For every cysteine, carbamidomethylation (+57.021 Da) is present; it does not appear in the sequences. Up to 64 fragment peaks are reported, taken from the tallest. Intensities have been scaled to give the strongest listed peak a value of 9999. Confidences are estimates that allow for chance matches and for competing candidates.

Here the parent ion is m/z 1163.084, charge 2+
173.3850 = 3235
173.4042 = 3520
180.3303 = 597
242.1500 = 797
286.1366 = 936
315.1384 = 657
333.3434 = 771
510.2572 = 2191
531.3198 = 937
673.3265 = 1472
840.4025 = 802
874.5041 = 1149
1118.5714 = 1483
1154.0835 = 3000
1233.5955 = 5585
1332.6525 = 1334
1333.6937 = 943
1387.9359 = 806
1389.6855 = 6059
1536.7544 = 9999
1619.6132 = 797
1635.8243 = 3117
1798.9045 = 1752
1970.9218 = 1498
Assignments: b2 = 242.1500, b5-NH3 = 510.2572, y5 = 531.3198, b6-NH3 = 673.3265, y8 = 874.5041, y10 = 1118.5714, prec-H2O 2+ = 1154.0835, y11 = 1233.5955, y12 = 1332.6525, y13 = 1389.6855, y14 = 1536.7544, y15 = 1635.8243, y16 = 1798.9045, y18 = 1970.9218
Possible identities:
- QLLGDYVFGVDEDTLESVVAR, 99%
Modifications: none
Molecular formula: C103H161N25O36
Matched intensity: 76%
Cleavages seen: 11 of 20
Measured neutral mass: 2324.153 Da

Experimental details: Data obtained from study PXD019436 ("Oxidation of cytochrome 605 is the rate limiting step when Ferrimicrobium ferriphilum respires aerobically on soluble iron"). Organism of origin: Ferrimicrobium acidiphilum DSM 19497. Recorded for this sample: run type: fraction series; strain: DSM 19497; material: cells; fraction: basic reverse phase fraction 10. Proteins were subjected to digestion with trypsin. Instrument = Orbitrap Fusion; fragmentation = HCD.